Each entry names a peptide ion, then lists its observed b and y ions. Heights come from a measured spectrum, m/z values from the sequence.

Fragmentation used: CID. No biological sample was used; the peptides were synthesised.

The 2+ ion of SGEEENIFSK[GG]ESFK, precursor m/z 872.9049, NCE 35
274.103, Intensität 0.01 <b3+>
294.181, Intensität 0.04 <y2+>
381.213, Intensität 0.12 <y3+>
403.146, Intensität 0.04 <b4+>
510.256, Intensität 0.18 <y4+>
532.189, Intensität 0.06 <b5+>
607.314, Intensität 0.01 <y9++>
646.231, Intensität 0.06 <b6+>
671.836, Intensität 0.02 <y10++>
726.318, Intensität 0.02 <b12++>
736.357, Intensität 0.11 <y11++>
752.394, Intensität 0.17 <y5+>
759.316, Intensität 0.28 <b7+>
799.852, Intensität 0.04 <b13++>
800.878, Intensität 0.04 <y12++>
829.389, Intensität 0.03 <y13++>
839.426, Intensität 0.56 <y6+>
906.384, Intensität 0.09 <b8+>
986.494, Intensität 1.00 <y7+>
993.416, Intensität 0.04 <b9+>
1099.578, Intensität 0.17 <y8+>
1213.621, Intensität 0.24 <y9+>
1235.554, Intensität 0.07 <b10+>
1342.664, Intensität 0.10 <y10+>
1364.596, Intensität 0.09 <b11+>
1451.629, Intensität 0.04 <b12+>
1471.706, Intensität 0.05 <y11+>
1598.697, Intensität 0.04 <b13+>
1600.749, Intensität 0.02 <y12+>

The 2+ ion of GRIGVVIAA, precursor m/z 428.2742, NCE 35
161.092, Intensität 0.09 <y2+>
274.176, Intensität 0.05 <y3+>
327.214, Intensität 0.05 <b3+>
348.232, Intensität 0.06 <b7++>
373.245, Intensität 0.03 <y4+>
383.750, Intensität 0.02 <b8++>
384.235, Intensität 1.00 <b4+>
483.304, Intensität 0.04 <b5+>
582.372, Intensität 0.10 <b6+>
695.456, Intensität 0.26 <b7+>
766.493, Intensität 0.02 <b8+>

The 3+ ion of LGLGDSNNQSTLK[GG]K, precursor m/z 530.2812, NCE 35
171.113, Intensität 0.08 <b2+>
284.197, Intensität 0.08 <b3+>
302.195, Intensität 0.02 <y4++>
341.218, Intensität 0.03 <b4+>
345.711, Intensität 0.03 <y5++>
389.251, Intensität 0.08 <y2+>
409.740, Intensität 0.05 <y6++>
456.245, Intensität 0.17 <b5+>
466.762, Intensität 0.03 <y7++>
502.335, Intensität 0.18 <y3+>
523.783, Intensität 0.02 <y8++>
543.277, Intensität 0.02 <b6+>
567.299, Intensität 0.19 <y9++>
603.382, Intensität 0.28 <y4+>
624.813, Intensität 0.14 <y10++>
653.323, Intensität 0.71 <y11++>
657.320, Intensität 0.03 <b7+>
690.414, Intensität 0.36 <y5+>
709.865, Intensität 0.55 <y12++>
721.865, Intensität 0.05 <b13++>
738.376, Intensität 1.00 <y13++>
771.363, Intensität 0.04 <b8+>
818.473, Intensität 0.02 <y6+>
899.422, Intensität 0.04 <b9+>

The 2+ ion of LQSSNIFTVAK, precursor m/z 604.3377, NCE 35
218.150, Intensität 0.02 <y2+>
242.150, Intensität 0.22 <b2+>
317.218, Intensität 0.01 <y3+>
329.182, Intensität 0.03 <b3+>
418.266, Intensität 0.06 <y4+>
530.257, Intensität 0.01 <b5+>
547.796, Intensität 0.07 <y10++>
565.334, Intensität 0.11 <y5+>
643.341, Intensität 0.02 <b6+>
678.419, Intensität 0.03 <y6+>
790.409, Intensität 0.02 <b7+>
792.461, Intensität 0.04 <y7+>
879.493, Intensität 0.11 <y8+>
966.525, Intensität 1.00 <y9+>
990.525, Intensität 0.02 <b9+>
1061.563, Intensität 0.01 <b10+>

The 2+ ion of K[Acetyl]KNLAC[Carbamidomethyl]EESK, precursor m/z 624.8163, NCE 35
234.145, Intensität 0.18 <y2+>
299.208, Intensität 0.33 <b2+>
363.187, Intensität 0.05 <y3+>
413.251, Intensität 0.11 <b3+>
418.695, Intensität 0.02 <y7++>
443.726, Intensität 0.02 <b7++>
492.230, Intensität 0.07 <y4+>
508.247, Intensität 0.03 <b8++>
526.335, Intensität 0.11 <b4+>
539.763, Intensität 0.10 <y9++>
551.763, Intensität 0.03 <b9++>
597.372, Intensität 0.16 <b5+>
652.261, Intensität 0.28 <y5+>
723.298, Intensität 0.42 <y6+>
757.403, Intensität 0.07 <b6+>
836.382, Intensität 0.28 <y7+>
886.445, Intensität 0.11 <b7+>
950.425, Intensität 1.00 <y8+>
1015.488, Intensität 0.36 <b8+>
1078.520, Intensität 0.05 <y9+>
1102.520, Intensität 0.11 <b9+>